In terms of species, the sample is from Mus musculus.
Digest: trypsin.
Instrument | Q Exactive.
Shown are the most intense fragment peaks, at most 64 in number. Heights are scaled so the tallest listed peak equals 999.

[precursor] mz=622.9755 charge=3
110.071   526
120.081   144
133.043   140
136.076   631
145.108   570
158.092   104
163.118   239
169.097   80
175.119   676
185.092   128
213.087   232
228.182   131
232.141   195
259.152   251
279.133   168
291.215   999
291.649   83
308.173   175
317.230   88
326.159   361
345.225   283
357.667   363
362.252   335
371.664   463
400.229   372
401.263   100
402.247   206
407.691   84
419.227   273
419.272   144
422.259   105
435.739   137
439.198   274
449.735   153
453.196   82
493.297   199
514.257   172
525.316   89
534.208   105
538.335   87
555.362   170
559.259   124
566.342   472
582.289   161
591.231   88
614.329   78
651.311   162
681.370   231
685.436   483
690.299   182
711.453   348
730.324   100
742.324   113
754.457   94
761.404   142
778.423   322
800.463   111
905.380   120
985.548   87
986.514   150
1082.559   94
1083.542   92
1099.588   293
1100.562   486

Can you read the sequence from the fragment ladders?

The neutral mass calculated from the precursor m/z 622.9755 and charge 3+ is 1865.905 Da.

y ions, from the C-terminus, starting at water plus a proton (19.018):
y1 291.215: +272.197 = K(+144.10)
y2 419.272: +128.057 = Q
y3 566.342: +147.070 = F
y4 681.370: +115.028 = D
y5 778.423: +97.053 = P
From the final y ion to the whole peptide (MH+): 1088.49 = a gap, left open

Take a proton (1.007) as the start and read the b series from the N-terminus:
b2 419.227: +418.220 = tentatively H + H, after taking off the terminal +144.10
b3 582.289: +163.062 = Y
b4 742.324: +160.035 = C(+57.02)
b5 905.380: +163.056 = Y

Joining the ladders at b 905.380 and y 778.423: 184.12 = a gap that may be A + L/I (this step gives no order)

Combined: <418.220>YC[+57.0215]Y<184.12>PDFQK[+144.1021]. These steps give only the mass of each gap.

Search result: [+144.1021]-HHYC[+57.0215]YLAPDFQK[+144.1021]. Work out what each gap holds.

418.220 Da is [+144.1021]-HH, whose residues add up to 418.220.
184.12 Da is LA, whose residues add up to 184.121.
Its calculated mass is 1865.913 Da, and the precursor gives 1865.905.

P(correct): 0.99
Assigned peaks: 110.071 Imm-H, 120.081 Imm-F, 133.043 Imm-C(cam), 136.076 Imm-Y, 145.108 whole tag, 291.215 y1, 291.649 b3^2, 371.664 b4^2, 401.263 y2-H2O, 402.247 y2-NH3, 419.227 b2, 419.272 y2, 453.196 b5^2, 566.342 y3, 582.289 b3, 681.370 y4, 742.324 b4, 778.423 y5, 905.380 b5